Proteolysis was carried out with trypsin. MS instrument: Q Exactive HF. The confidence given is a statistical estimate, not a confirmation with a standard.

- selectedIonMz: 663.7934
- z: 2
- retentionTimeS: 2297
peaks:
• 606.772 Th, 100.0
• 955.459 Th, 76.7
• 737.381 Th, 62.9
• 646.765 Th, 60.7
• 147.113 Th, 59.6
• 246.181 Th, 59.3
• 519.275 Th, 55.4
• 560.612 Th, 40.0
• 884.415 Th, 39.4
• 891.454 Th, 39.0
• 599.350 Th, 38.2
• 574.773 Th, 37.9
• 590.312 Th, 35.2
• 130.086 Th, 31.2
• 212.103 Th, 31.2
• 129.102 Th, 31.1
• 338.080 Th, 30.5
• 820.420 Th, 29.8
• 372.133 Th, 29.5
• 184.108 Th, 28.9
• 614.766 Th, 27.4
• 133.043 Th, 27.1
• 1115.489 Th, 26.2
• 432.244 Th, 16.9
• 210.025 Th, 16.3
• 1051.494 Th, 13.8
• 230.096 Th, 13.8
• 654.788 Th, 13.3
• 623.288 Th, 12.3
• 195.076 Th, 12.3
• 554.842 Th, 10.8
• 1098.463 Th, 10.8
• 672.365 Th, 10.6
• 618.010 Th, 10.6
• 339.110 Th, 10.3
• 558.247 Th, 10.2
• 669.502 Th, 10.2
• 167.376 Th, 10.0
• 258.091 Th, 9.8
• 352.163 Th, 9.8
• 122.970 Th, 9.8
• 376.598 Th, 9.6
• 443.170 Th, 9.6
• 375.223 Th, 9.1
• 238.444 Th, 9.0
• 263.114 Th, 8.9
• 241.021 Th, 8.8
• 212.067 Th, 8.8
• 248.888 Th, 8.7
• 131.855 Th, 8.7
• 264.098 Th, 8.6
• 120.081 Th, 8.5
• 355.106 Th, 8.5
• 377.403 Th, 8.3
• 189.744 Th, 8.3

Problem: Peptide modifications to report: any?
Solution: Yes. The peptide carries the following: carbamidomethylation on C3 and oxidation on M5.

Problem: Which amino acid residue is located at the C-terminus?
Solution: Lysine (K)

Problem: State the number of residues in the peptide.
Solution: 12 residues.

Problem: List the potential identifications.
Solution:
* NPC(+57.02)AM(+15.99)FASGEVK (prob. 99%)

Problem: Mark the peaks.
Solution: 120.08 (immonium F) | 129.10 (y1-H2O) | 130.09 (y1-NH3) | 133.04 (immonium C(cam)) | 147.11 (y1) | 184.11 (a2) | 195.08 (b2-NH3) | 212.10 (b2) | 230.10 (int. PC(+57.02)-CO) | 246.18 (y2) | 258.09 (int. PC(+57.02)) | 355.11 (b3-NH3) | 372.13 (b3) | 375.22 (y3) | 432.24 (y4) | 443.17 (b4) | 519.28 (y5) | 558.25 (y10++) | 574.77 (y11-CH4SO++) | 590.31 (y6) | 606.77 (y11++) | 654.79 (precursor-H2O++) | 737.38 (y7) | 820.42 (y8-CH4SO) | 884.42 (y8) | 891.45 (y9-CH4SO) | 955.46 (y9) | 1098.46 (y10-NH3) | 1115.49 (y10)

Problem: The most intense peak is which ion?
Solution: You are looking at y11++ at m/z 606.772, which corresponds to the last 11 residues (PCAMFASGEVK), charge 2+.

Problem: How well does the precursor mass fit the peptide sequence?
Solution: theoretical_mz=663.7945; error=-1.6 ppm.

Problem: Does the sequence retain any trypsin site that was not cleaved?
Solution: The peptide contains none.